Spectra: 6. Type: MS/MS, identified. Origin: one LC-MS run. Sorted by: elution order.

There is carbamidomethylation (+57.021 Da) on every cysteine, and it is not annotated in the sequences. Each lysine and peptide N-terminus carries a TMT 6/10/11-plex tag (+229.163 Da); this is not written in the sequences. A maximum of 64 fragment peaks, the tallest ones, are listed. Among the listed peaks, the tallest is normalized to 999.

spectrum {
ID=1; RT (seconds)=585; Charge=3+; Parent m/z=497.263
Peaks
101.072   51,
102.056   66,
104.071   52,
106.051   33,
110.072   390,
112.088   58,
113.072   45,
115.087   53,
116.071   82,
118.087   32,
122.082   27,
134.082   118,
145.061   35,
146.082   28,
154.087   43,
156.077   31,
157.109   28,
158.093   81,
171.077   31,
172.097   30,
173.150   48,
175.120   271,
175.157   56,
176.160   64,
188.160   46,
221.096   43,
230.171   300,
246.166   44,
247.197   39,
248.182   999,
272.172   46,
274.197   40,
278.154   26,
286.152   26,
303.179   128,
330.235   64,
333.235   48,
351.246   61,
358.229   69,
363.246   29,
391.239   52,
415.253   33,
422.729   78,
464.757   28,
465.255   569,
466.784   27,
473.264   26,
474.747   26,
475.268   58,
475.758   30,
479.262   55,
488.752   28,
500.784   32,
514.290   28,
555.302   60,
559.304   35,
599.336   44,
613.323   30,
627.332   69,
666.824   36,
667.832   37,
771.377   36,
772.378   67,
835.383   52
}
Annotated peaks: y1+ (175.120); y4+ (475.268); y8++ (422.729); b1+ (358.229); b2+ (415.253); b4+ (559.304); y1-H2O+ (157.109); y1-NH3+ (158.093); y5-NH3+ (555.302); y5-NH3++ (278.154); a1+ (330.235); imm(Q) (101.072); imm(R-NH3) (112.088); whole tag (230.171)
Best candidate: QGSGSGQSPSRGR
P(correct): 90%

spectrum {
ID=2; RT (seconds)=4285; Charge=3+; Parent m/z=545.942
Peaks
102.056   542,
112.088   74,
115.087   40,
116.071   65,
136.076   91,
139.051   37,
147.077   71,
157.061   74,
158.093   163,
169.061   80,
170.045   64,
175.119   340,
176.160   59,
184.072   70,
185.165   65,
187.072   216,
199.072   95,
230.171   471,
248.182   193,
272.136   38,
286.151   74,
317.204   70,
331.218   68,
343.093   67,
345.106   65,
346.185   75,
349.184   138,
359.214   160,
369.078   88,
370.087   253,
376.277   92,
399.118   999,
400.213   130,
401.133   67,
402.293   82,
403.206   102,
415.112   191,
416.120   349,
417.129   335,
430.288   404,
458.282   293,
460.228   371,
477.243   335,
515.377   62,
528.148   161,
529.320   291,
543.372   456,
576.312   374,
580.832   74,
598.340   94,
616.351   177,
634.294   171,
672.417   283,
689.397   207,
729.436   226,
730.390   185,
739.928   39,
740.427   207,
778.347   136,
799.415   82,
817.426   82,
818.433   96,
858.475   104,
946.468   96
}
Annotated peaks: y1+ (175.119); y4+ (346.185); y5+ (403.206); y6+ (460.228); y8+ (634.294); y10+ (778.347); b1+ (317.204); b2+ (430.288); b3+ (543.372); b4+ (672.417); b5+ (729.436); b6+ (858.475); y1-NH3+ (158.093); y3-NH3+ (272.136); a2+ (402.293); a3+ (515.377); imm(E) (102.056); imm(R-NH3) (112.088); whole tag (230.171)
Best candidate: SLLEGEGSSSGGGGGR
P(correct): 99%
Likely also present: EVASNSELVQSSR, 3+, precursor 545.63. Ions: y3+ (349.184); b2+ (458.282); y4+ (477.243); b3+ (529.320); y5+ (576.312); b4+ (616.351); y6+ (689.397); b6+ (817.426); b7+ (946.468)

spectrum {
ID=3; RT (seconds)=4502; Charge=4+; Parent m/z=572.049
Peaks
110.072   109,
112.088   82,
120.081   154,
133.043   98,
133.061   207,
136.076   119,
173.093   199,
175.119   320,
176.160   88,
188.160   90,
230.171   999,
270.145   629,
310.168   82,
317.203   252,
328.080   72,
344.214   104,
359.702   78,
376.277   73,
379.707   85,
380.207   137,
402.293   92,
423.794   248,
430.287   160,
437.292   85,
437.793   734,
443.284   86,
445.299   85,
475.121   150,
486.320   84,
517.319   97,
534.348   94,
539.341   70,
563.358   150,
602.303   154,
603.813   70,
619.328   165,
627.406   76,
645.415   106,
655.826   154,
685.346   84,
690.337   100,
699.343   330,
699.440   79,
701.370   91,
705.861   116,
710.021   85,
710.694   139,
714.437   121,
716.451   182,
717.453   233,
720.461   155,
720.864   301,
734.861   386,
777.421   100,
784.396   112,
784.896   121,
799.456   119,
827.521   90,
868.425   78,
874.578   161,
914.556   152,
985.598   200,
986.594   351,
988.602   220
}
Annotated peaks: y1+ (175.119); y6+ (619.328); y6++ (310.168); y7++ (359.702); y13++ (603.813); y15++ (705.861); b2+ (344.214); b13++ (655.826); b14++ (699.343); b15++ (734.861); b16++ (784.396); y6-NH3+ (602.303); y8-H2O+ (799.456); b14-H2O++ (690.337); imm(R-NH3) (112.088); imm(F) (120.081); whole tag (230.171); b16++ 13C (784.896)
Best candidate: GGGGGGFRGFSSGSAVVSGGSRR
P(correct): 90%

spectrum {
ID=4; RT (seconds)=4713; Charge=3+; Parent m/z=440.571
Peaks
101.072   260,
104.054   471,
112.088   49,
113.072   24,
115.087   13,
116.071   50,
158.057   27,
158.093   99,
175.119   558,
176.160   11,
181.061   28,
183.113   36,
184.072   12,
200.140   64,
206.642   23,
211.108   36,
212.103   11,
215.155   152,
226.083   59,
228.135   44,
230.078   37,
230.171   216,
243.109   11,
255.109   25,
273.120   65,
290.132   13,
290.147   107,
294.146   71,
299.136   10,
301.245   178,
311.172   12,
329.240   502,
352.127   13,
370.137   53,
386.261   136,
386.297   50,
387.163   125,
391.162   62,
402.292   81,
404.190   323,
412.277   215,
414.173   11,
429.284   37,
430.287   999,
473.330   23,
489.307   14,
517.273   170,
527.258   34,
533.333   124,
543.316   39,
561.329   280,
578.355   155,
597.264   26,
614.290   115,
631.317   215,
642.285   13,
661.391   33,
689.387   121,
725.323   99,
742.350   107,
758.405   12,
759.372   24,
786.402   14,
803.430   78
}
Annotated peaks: y1+ (175.119); y2+ (290.147); y3+ (404.190); y4+ (517.273); y5+ (631.317); y6+ (759.372); b1+ (329.240); b2+ (430.287); b3+ (561.329); b4+ (689.387); b5+ (803.430); y1-NH3+ (158.093); y2-NH3+ (273.120); y3-NH3+ (387.163); y5-NH3+ (614.290); y6-NH3+ (742.350); b2-H2O+ (412.277); b3-H2O+ (543.316); b5-NH3+ (786.402); a1+ (301.245); a2+ (402.292); a3+ (533.333); a4+ (661.391); internal-NL-CO (200.140); internal-NL (228.135); internal-ND (230.078); internal-QN (243.109); imm(Q) (101.072); imm(M) (104.054); imm(R-NH3) (112.088); whole tag (230.171)
Best candidate: VTMQNLNDR
P(correct): 99%

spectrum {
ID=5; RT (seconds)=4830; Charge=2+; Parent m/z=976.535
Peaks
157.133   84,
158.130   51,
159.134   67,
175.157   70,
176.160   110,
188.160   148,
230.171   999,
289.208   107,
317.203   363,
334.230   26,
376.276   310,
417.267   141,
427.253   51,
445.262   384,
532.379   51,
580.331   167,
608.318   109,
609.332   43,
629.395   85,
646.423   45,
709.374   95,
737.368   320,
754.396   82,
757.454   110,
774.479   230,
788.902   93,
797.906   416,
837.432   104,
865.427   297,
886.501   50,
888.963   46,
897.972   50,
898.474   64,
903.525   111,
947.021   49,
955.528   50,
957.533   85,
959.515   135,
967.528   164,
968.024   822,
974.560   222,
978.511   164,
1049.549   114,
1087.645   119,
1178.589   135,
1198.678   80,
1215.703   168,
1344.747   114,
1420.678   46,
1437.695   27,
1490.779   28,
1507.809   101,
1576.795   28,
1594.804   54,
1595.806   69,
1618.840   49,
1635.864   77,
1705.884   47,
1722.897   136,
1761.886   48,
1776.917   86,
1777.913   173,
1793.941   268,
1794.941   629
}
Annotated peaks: y1+ (376.276); y2+ (532.379); y3+ (646.423); y4+ (774.479); y5+ (903.525); y6+ (974.560); y7+ (1087.645); y8+ (1215.703); y9+ (1344.747); y10+ (1507.809); y11+ (1635.864); b1+ (317.203); b2+ (445.262); b4+ (737.368); b5+ (865.427); b6+ (978.511); b7+ (1049.549); b8+ (1178.589); b11+ (1576.795); b11++ (788.902); y3-NH3+ (629.395); y4-NH3+ (757.454); y5-NH3+ (886.501); y6-NH3+ (957.533); y8-NH3+ (1198.678); y10-NH3+ (1490.779); y11-NH3+ (1618.840); b2-H2O+ (427.253); a1+ (289.208); a2+ (417.267); a3+ (580.331); a4+ (709.374); a5+ (837.432); p-H2O++ (967.528); p-NH3++ (968.024); whole tag (230.171)
Best candidate: SQYEQLAEQNRK
P(correct): 99%

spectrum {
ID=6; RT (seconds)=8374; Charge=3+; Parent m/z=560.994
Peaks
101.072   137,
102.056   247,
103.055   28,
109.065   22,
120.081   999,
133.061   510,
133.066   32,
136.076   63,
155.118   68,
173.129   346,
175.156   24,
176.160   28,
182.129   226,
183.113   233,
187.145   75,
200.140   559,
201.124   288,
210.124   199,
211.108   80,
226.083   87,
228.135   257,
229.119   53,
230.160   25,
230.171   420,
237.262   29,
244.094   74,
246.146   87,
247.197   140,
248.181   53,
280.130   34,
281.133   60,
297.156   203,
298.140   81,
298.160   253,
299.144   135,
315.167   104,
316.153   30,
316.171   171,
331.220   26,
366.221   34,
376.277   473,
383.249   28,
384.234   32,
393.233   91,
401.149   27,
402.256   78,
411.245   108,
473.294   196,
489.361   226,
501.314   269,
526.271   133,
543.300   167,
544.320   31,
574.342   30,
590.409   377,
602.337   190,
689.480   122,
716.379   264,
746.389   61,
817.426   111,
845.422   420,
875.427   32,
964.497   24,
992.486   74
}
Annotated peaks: y1+ (376.277); y2+ (489.361); y3+ (590.409); y4+ (689.480); b1+ (331.220); b2+ (402.256); b3+ (473.294); b4+ (602.337); b5+ (716.379); b6+ (845.422); b7+ (992.486); a4+ (574.342); a6+ (817.426); a7+ (964.497); imm(E) (102.056); imm(F) (120.081); whole tag (230.171)
Best candidate: TAAENEFVTLK
P(correct): 99%

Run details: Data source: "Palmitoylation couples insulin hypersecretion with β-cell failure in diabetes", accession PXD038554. The sample comes from Mus musculus. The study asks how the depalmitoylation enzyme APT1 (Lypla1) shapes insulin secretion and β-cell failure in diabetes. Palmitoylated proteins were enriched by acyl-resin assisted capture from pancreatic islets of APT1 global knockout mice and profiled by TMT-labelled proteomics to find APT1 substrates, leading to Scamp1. Islet lysates blocked with MMTS, palmitoylated proteins captured on thiopropyl-sepharose with hydroxylamine cleavage (acyl-RAC), trypsin digested, TMT10plex labelled, nano-LC-MS/MS on Q Exactive HF. Sample conditions: material: pancreatic islets; extract: acyl-RAC palmitoylated protein enrichment. Proteolytic enzyme: trypsin. Instrument = Q Exactive HF.